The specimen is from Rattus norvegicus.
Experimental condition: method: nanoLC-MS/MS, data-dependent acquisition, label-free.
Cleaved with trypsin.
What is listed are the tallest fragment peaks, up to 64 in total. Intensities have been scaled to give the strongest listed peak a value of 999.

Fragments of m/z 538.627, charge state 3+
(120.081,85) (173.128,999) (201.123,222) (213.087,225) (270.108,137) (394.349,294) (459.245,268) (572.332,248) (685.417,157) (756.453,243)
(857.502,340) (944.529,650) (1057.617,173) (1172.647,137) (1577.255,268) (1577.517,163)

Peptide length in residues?
Length: 15 residues.

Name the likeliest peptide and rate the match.
SLSGPDLSTALIHFR
Certainty: 99%

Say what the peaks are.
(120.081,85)[imm F] (173.128,999)[a2+] (201.123,222)[b2+] (213.087,225)[int(PD)] (270.108,137)[int(GPD)] (394.349,294)[unknown] (459.245,268)[y3+] (572.332,248)[y4+] (685.417,157)[y5+] (756.453,243)[y6+]
(857.502,340)[y7+] (944.529,650)[y8+] (1057.617,173)[y9+] (1172.647,137)[y10+] (1577.255,268)[unknown] (1577.517,163)[unknown]

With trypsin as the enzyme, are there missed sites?
There are none.

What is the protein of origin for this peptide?
Microsomal glutathione S-transferase 1 (Mgst1, P08011), residues 94 to 108.

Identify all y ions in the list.
y3, y4, y5, y6, y7, y8, y9 and y10.